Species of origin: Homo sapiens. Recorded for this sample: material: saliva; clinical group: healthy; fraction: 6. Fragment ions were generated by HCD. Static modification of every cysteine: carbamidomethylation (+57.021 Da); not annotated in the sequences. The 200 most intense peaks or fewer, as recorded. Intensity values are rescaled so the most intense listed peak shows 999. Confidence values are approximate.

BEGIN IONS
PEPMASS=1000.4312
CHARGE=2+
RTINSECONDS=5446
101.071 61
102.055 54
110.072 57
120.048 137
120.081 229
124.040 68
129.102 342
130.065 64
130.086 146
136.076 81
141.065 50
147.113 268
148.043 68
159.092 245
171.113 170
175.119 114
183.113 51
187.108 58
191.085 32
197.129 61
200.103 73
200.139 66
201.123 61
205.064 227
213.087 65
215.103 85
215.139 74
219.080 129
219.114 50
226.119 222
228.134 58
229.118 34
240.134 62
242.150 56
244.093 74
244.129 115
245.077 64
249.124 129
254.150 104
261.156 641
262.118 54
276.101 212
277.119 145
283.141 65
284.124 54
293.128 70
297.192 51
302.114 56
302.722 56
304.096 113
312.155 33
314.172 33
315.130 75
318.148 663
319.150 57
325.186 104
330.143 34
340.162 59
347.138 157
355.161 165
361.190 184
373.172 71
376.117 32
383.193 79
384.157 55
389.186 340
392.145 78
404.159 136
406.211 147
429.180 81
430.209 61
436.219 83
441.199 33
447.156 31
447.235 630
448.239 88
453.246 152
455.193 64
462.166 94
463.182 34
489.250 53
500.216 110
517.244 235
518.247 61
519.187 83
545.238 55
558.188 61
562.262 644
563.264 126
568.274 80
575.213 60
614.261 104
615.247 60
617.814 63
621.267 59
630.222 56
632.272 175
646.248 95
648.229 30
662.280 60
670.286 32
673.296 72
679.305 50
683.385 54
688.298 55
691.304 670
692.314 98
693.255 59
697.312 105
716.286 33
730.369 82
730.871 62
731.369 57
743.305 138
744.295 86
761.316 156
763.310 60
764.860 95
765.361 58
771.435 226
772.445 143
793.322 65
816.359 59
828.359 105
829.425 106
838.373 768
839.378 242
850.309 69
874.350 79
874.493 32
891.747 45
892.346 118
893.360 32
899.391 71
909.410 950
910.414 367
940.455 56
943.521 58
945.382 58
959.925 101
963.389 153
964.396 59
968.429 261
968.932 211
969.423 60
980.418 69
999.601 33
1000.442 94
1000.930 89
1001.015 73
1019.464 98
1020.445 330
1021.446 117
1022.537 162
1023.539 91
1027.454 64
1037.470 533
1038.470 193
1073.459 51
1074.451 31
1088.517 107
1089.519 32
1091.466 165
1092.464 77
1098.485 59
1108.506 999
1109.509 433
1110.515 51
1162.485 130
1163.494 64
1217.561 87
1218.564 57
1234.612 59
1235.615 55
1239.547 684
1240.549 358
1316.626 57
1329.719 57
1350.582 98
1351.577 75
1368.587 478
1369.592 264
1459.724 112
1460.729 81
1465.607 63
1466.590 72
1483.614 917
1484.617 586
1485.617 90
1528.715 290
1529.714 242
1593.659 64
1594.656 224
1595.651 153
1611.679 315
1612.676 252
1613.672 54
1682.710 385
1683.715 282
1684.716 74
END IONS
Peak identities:
y1 +K: 147.11
y2 +N: 261.16
y3 +W: 447.24
y4 +D: 562.26
y5 +E: 691.30
y6 +F: 838.37
y7 +A: 909.41
y8 +Q: 1037.47
y9 +A: 1108.51
y10 +M: 1239.55
y11 +E: 1368.59
y12 +D: 1483.61
y13 +Q: 1611.68
y14 +A: 1682.71
b2 +LG: 171.11
b3 +M[+15.9949]: 318.15
b4 +A: 389.19
b5 +Q: 517.24
b6 +D: 632.27
b7 +E: 761.32
b8 +M: 892.35
b9 +A: 963.39
b11 +QA: 1162.49
y1-H2O: 129.10
y1-NH3: 130.09
y2-NH3: 244.13
y3-NH3: 430.21
y4-NH3: 545.24
y5-H2O: 673.30
y8-H2O: 1019.46
y8-NH3: 1020.45
y11-H2O: 1350.58
y12-H2O: 1465.61
y12-NH3: 1466.59
y13-H2O: 1593.66
y13-NH3: 1594.66
b3-CH4SO: 254.15
b4-CH4SO: 325.19
b5-CH4SO: 453.25
b5-NH3: 500.22
b6-CH4SO: 568.27
b6-H2O: 614.26
b6-NH3: 615.25
b7-CH4SO: 697.31
b7-H2O: 743.31
b8-CH4SO: 828.36
b8-H2O: 874.35
b9-CH4SO: 899.39
b9-H2O: 945.38
b10-CH4SO: 1027.45
b11-CH4SO: 1098.49
a4: 361.19
a5: 489.25
precursor-CH4SO^2: 968.43
int. M[+15.9949]A-CO: 191.09
int. AQ: 200.10
int. GM[+15.9949]: 205.06
int. M[+15.9949]A: 219.08
int. AF: 219.11
int. QD: 244.09
int. DE: 245.08
int. FE-CO: 249.12
int. GM[+15.9949]A: 276.10
int. FE: 277.12
int. DW: 302.11
int. AQD: 315.13
int. M[+15.9949]AQ: 347.14
int. DEM: 376.12
int. FED: 392.15
int. GM[+15.9949]AQ: 404.16
int. DEMA: 447.16
int. M[+15.9949]AQD: 462.17
int. AFED: 463.18
Q immonium: 101.07
E immonium: 102.06
F immonium: 120.08
W immonium: 159.09
b3 M+1: 319.15
y3 M+1: 448.24
b5 M+1: 518.25
y4 M+1: 563.26
y5 M+1: 692.31
y6 M+1: 839.38
y7 M+1: 910.41
b9 M+1: 964.40
precursor-CH4SO^2 M+1: 968.93
y8-NH3 M+1: 1021.45
y8 M+1: 1038.47
y9 M+1: 1109.51
y9 M+2: 1110.52
b11 M+1: 1163.49
y10 M+1: 1240.55
y11-H2O M+1: 1351.58
y11 M+1: 1369.59
y12 M+1: 1484.62
y12 M+2: 1485.62
y13-NH3 M+1: 1595.65
y13 M+1: 1612.68
y13 M+2: 1613.67
y14 M+1: 1683.72
y14 M+2: 1684.72
Interpretation: LGM[+15.9949]AQDEMAQAFEDWNK
Certainty: 99%
Also possible: n/a
Monoisotopic mass: 1998.8452 Da
Mass error: +1.3 ppm
Backbone bonds with an ion: 15 of 16
Protein: 6-phosphogluconate dehydrogenase, decarboxylating (PGD, P52209)
Protein's organism: Homo sapiens
Measured neutral mass: 1998.848 Da